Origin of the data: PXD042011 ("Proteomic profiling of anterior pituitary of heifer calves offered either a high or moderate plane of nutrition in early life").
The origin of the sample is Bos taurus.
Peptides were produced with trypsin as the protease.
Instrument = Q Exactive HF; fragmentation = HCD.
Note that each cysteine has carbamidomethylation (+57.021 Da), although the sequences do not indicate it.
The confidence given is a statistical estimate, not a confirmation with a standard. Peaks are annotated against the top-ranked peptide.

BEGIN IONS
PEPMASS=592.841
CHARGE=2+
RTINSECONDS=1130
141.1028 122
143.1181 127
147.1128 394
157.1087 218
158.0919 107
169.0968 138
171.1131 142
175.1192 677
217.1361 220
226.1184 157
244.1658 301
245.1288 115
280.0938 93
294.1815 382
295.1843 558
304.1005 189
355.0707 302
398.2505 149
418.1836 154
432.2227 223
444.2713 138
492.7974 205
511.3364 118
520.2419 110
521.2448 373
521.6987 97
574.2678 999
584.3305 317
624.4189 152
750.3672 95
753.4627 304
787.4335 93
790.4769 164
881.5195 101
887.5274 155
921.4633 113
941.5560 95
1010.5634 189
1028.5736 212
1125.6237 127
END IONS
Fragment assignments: 157.1087 [y1-H2O], 158.0919 [y1-NH3], 175.1192 [y1], 398.2505 [b4], 432.2227 [y3], 511.3364 [b5], 584.3305 [prec-NH3++], 624.4189 [b6], 753.4627 [b7], 787.4335 [y6], 881.5195 [b8], 1010.5634 [b9], 1028.5736 [y9]
Proposed sequence: RAAVLLEQER, 0.99
Modifications: none
Theoretical neutral mass: 1183.6673 Da
Cleavages seen: 7 of 9
Protein: SF3B2 protein (SF3B2, A4FV01)
Residues: 187-196
Organism: Bos taurus
Order taken from the database: A2-V4